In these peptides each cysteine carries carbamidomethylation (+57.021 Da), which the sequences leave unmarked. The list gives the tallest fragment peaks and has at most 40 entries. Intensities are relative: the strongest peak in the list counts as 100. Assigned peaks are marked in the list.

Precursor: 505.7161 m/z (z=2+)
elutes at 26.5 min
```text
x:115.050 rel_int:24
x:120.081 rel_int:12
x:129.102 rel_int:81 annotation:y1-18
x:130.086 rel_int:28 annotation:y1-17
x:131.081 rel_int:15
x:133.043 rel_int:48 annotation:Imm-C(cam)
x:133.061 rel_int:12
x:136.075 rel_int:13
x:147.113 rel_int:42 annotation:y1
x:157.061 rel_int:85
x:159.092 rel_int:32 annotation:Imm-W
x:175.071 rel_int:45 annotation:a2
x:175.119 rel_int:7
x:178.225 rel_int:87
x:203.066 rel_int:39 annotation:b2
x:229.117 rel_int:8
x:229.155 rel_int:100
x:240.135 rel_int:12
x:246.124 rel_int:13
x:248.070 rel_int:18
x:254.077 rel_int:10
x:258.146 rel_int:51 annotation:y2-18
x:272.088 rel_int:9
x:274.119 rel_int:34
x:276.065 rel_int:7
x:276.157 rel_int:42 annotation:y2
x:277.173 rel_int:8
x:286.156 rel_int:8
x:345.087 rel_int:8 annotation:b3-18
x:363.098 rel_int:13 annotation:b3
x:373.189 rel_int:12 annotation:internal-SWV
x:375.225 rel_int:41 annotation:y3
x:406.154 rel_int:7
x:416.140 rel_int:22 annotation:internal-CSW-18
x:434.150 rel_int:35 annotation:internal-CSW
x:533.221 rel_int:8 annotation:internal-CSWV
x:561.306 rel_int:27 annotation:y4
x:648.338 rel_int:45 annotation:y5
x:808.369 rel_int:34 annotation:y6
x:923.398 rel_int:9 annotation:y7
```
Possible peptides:
  SDCSWVEK (high)
Modified residues: only the fixed ones | Formula: C42H63N11O16S | Monoisotopic mass: 1009.4175 Da | Mass error: +0.1 ppm | Share of listed intensity explained: 58% | Bond coverage: 7 of 7 | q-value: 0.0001 | Neutral mass: 1009.418 Da | Residues the ladder does not order: none

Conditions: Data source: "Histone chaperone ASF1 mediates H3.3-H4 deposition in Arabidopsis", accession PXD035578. The sample was prepared from Arabidopsis thaliana. Sample details: strain: Col-0; method: IP-MS, 140 min gradient, Orbitrap. Cleavage enzyme: trypsin. Fragment ions were generated by HCD.